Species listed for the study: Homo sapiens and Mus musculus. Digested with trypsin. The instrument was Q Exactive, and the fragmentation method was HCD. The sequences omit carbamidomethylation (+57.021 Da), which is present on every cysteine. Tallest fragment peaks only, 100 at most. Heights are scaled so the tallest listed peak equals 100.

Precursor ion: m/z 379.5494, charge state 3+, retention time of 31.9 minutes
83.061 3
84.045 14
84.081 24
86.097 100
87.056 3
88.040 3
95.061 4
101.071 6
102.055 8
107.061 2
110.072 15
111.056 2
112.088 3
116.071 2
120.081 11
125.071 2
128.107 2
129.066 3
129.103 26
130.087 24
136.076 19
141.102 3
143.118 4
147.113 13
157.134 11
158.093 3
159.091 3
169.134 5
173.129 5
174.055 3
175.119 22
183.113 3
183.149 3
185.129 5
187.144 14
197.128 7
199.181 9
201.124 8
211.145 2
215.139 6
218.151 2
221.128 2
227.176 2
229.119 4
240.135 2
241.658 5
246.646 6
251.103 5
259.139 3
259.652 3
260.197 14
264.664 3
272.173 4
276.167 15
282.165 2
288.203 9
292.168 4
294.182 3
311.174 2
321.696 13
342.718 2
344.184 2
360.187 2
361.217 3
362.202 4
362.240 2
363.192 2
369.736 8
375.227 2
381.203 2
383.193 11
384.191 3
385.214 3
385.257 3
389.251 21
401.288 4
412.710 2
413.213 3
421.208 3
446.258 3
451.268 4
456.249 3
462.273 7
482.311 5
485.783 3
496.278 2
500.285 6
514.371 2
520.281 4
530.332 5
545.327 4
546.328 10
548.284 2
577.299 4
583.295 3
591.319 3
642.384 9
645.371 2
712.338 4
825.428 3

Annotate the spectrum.
- 86.097: imm. L/I
- 175.119: y1
- 389.251: y3
- 136.076: imm. Y
- 276.167: y2
- 520.281: b5
- 259.139: y2-NH3
- 112.088: imm. R-NH3
- 88.040: imm. D
- 421.208: b4
- 158.093: y1-NH3
- 240.135: b3-H2O

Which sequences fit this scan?
SGLYVIDLTR (prob. 0.95)

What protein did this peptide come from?
SUMO-interacting motif-containing protein 1 (SIMC1, Q8NDZ2, Homo sapiens), residues 41 to 50.

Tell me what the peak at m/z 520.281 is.
The signal at m/z 520.281 is annotated b5: the first 5 residues (SGLYV), charge 1+.

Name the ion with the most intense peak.
That's imm. L/I at m/z 86.097, in other words the immonium ion of leucine or isoleucine.